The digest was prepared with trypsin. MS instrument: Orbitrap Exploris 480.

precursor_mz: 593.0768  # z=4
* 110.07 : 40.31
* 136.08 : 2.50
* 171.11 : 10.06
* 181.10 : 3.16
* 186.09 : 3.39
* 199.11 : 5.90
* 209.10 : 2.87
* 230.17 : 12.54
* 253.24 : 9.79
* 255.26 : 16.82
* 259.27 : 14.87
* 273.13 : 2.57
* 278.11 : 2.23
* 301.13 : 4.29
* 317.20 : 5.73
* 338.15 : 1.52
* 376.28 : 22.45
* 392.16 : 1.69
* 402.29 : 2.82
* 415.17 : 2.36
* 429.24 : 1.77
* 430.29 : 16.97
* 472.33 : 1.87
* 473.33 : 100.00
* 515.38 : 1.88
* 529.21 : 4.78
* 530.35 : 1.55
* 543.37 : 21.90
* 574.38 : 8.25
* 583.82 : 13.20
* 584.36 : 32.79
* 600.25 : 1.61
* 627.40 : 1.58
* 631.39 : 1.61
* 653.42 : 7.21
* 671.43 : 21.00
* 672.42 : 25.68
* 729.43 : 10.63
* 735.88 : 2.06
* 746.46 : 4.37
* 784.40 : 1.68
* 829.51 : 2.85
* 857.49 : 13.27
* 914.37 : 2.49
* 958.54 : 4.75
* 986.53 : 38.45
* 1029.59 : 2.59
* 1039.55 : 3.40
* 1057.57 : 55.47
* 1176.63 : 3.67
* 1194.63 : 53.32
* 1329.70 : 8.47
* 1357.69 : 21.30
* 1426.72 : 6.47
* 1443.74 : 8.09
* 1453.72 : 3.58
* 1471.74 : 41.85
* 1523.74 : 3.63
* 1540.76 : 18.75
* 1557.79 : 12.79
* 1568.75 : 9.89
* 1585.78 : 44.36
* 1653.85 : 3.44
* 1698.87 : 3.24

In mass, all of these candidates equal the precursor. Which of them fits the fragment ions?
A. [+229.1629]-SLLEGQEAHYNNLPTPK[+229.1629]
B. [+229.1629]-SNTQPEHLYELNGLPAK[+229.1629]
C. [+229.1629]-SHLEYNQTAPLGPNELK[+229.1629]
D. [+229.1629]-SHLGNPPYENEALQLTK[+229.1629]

Chosen: A ([+229.1629]-SLLEGQEAHYNNLPTPK[+229.1629]). How many b and y ions match? 17 for A, 2 for B, 4 for C and 2 for D.

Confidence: 0.99
Fragment assignments:
376.28  y1
473.33  y2
574.38  y3
671.43  y4
317.20  b1
430.29  b2
543.37  b3
672.42  b4
729.43  b5
857.49  b6
986.53  b7
1057.57  b8
1194.63  b9
1357.69  b10
1471.74  b11
1585.78  b12
1698.87  b13
653.42  y4-H2O
1039.55  b8-H2O
1176.63  b9-H2O
1453.72  b11-H2O
1568.75  b12-NH3
402.29  a2
515.38  a3
958.54  a7
1329.70  a10
1443.74  a11
1557.79  a12
171.11  int PT-CO
181.10  int PT-H2O
186.09  int GQ
199.11  int PT
209.10  int AH
273.13  int HY-CO
278.11  int YN
301.13  int HY
338.15  int EAH
392.16  int YNN
415.17  int HYN
529.21  int HYNN
110.07  immonium H
136.08  immonium Y
230.17  tag ion